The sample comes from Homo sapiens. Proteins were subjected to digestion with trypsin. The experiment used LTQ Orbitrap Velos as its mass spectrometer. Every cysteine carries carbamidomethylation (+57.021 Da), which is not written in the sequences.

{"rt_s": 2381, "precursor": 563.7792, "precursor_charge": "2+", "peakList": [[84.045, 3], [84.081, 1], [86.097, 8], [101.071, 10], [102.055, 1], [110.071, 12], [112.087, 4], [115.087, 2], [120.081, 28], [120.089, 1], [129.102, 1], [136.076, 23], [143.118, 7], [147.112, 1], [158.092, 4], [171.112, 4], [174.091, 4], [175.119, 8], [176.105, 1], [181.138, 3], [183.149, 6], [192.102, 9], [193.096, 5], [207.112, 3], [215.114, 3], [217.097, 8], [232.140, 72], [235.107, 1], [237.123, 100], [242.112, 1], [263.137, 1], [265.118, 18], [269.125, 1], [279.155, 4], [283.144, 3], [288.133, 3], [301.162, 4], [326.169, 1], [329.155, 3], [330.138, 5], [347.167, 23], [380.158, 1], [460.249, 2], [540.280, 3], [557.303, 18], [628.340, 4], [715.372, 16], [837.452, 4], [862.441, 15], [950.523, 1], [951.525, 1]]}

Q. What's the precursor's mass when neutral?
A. The expression (m/z − 1.00728) × 2 evaluates to 1125.544 Da.

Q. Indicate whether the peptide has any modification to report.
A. Yes, report deamidation on N8.

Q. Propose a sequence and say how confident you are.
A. TYFSAPIN(deam)GR
Reliability: 99%

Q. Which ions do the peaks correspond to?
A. y1 (175.119), y2 (232.140), y3 (347.167), y4 (460.249), y5 (557.303), y5^2 (279.155), y6 (628.340), y7 (715.372), y8 (862.441), b2 (265.118), y1-NH3 (158.092), y2-NH3 (215.114), y3-H2O (329.155), y3-NH3 (330.138), y5-NH3 (540.280), a2 (237.123), int FS-CO (207.112), int FS-H2O (217.097), int FS (235.107), int PIN(deam) (326.169), Imm-L/I (86.097), Imm-R-NH3 (112.087), Imm-F (120.081), Imm-Y (136.076)

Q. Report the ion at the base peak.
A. The peak at m/z 237.123 is a2: the first 2 residues (TY), charge 1+, minus CO.